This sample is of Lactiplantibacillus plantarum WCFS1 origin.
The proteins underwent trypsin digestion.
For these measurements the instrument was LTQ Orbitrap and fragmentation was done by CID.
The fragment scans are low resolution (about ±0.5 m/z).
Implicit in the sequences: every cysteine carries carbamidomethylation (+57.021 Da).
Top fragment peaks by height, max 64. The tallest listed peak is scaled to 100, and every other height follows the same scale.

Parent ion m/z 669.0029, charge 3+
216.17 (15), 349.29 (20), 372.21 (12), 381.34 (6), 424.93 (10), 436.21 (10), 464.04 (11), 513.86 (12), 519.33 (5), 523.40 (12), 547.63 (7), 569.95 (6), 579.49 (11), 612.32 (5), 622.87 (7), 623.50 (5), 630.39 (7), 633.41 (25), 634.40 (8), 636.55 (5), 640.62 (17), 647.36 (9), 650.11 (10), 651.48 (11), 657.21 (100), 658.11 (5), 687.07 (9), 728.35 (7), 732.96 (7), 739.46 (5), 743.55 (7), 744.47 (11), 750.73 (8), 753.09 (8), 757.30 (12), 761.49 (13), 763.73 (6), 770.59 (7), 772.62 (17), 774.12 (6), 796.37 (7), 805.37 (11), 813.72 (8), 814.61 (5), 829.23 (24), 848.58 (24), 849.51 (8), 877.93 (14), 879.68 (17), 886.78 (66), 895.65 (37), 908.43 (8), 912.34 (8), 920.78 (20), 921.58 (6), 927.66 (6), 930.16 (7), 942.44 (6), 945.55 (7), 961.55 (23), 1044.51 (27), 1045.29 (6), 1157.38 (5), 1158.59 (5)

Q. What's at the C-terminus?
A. Lysine (K).

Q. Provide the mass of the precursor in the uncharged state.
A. The calculation (m/z − 1.00728) × 3 returns 2003.987 Da.

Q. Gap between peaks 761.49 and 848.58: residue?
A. A residue mass of 87.03, that of serine (S), matches the observed gap of 87.09.

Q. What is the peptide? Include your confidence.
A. SQYGSSFSTVLSQNGLTTK - confident

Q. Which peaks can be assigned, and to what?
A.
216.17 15 b2
349.29 20 y3
372.21 12 n/a
381.34 6 y7++
424.93 10 y8++
436.21 10 b4
464.04 11 n/a
513.86 12 b10-H2O++
519.33 5 y5
523.40 12 n/a
547.63 7 n/a
569.95 6 n/a
579.49 11 b11++
612.32 5 n/a
622.87 7 b12++
623.50 5 n/a
630.39 7 n/a
633.41 25 y6
634.40 8 y6 13C
636.55 5 n/a
640.62 17 n/a
647.36 9 n/a
650.11 10 n/a
651.48 11 n/a
657.21 100 n/a
658.11 5 n/a
687.07 9 b13++
728.35 7 n/a
732.96 7 y14-H2O++
739.46 5 b7-H2O
743.55 7 y7-H2O
744.47 11 n/a
750.73 8 n/a
753.09 8 n/a
757.30 12 b7
761.49 13 y7
763.73 6 n/a
770.59 7 n/a
772.62 17 b15++
774.12 6 n/a
796.37 7 n/a
805.37 11 n/a
813.72 8 n/a
814.61 5 n/a
829.23 24 b16++
848.58 24 y8
849.51 8 y8 13C
877.93 14 n/a
879.68 17 b17++
886.78 66 y17-H2O++
895.65 37 y17++
908.43 8 n/a
912.34 8 n/a
920.78 20 n/a
921.58 6 n/a
927.66 6 n/a
930.16 7 b18++
942.44 6 n/a
945.55 7 b9
961.55 23 y9
1044.51 27 b10
1045.29 6 n/a
1157.38 5 n/a
1158.59 5 n/a

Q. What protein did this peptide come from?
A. Foldase protein PrsA 1 (prsA1, Q88X05), residues 83 to 101.

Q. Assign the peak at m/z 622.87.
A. m/z 622.87 corresponds to b12++, i.e. the first 12 residues (SQYGSSFSTVLS), charge 2+.

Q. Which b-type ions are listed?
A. b2, b4, b7, b9, b10, b11, b12, b13, b15, b16, b17 and b18.